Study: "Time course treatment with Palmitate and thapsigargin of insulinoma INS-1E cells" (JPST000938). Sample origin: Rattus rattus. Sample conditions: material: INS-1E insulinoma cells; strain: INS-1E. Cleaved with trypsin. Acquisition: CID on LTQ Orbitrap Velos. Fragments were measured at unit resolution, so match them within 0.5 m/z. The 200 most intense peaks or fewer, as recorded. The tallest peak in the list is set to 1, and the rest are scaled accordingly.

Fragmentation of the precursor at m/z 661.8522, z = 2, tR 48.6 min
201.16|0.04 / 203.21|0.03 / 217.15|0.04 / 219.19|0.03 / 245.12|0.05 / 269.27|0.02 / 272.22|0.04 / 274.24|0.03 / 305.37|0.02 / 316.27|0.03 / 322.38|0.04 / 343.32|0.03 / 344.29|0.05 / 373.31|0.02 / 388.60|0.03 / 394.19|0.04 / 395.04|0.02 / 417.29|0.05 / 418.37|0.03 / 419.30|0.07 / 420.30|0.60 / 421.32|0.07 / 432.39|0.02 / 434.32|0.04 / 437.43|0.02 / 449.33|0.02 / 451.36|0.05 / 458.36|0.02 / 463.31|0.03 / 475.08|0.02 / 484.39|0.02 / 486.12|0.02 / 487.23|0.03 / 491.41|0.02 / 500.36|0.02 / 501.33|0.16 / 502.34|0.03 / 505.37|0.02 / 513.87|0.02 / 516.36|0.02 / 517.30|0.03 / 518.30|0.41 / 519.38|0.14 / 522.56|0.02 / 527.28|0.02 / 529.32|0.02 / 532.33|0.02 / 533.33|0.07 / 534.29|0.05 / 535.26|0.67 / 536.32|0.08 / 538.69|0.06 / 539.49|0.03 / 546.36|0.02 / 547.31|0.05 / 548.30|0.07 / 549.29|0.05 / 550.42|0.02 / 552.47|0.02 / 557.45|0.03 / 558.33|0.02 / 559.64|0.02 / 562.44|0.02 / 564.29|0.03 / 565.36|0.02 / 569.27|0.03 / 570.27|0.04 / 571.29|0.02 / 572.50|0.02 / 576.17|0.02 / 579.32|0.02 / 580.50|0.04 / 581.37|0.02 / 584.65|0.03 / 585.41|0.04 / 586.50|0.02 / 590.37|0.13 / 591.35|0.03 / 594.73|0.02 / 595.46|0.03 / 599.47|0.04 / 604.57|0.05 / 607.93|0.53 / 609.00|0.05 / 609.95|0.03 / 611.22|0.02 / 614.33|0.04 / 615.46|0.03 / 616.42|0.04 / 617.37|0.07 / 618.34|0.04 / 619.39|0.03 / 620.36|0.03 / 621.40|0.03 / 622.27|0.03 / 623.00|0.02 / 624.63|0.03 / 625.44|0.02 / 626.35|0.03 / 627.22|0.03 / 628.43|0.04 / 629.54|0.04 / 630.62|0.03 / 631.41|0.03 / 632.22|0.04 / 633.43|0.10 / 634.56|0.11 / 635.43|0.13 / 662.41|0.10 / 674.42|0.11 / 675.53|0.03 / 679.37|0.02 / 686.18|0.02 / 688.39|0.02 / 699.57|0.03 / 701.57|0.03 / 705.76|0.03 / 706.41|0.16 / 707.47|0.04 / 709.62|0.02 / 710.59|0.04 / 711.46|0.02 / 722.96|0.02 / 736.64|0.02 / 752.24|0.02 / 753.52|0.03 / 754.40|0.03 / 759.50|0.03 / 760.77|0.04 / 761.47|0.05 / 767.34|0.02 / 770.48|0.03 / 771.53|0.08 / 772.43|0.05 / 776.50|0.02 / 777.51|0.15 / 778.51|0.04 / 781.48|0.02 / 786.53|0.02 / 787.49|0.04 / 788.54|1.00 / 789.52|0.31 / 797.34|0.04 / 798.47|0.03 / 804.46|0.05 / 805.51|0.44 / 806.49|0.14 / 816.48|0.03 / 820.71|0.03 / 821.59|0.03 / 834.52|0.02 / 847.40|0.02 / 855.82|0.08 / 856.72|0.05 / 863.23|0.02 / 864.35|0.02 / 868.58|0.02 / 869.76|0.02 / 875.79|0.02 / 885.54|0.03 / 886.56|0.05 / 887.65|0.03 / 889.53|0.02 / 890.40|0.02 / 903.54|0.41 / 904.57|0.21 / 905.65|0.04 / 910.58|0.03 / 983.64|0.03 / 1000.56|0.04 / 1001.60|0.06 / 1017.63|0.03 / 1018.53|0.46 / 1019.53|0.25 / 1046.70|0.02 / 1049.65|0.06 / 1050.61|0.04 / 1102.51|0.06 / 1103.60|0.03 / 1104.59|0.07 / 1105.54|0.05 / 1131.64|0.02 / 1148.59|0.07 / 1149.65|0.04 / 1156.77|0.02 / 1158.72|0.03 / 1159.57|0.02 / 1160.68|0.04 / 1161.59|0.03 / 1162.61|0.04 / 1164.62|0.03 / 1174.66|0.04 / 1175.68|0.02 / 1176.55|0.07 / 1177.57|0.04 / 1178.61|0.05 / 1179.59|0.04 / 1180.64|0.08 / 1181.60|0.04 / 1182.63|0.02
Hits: {"[iTRAQ8plex]-DDNGVPFVR": "99%"}
Chemical formula: C51[13C]7H91N16[15N]O18
Precursor mass error: -2.6 ppm
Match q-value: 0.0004
Protein: Fructose-bisphosphate aldolase C (Aldoc, P09117)
Protein positions: 88-96
Measured neutral mass: 1321.690 Da
Order not shown by the fragments: P6-F7
Annotated peaks:
y2+: 274.24
b1+: 420.30
y4-NH3+: 501.33
y4-NH3+ M+1: 502.34
b2-H2O+: 517.30
y4+: 518.30
y4+ M+1: 519.38
b2+: 535.26
b2+ M+1: 536.32
y6+: 674.42
y6+ M+1: 675.53
b4-H2O+: 688.39
b4+: 706.41
b4+ M+1: 707.47
y7-NH3+: 771.53
y7-NH3+ M+1: 772.43
a5+: 777.51
b5-H2O+: 787.49
y7+: 788.54
y7+ M+1: 789.52
b5+: 805.51
b5+ M+1: 806.49
y8+: 903.54
y8+ M+1: 904.57
b7+: 1049.65
b7+ M+1: 1050.61
b8+: 1148.59
b8+ M+1: 1149.65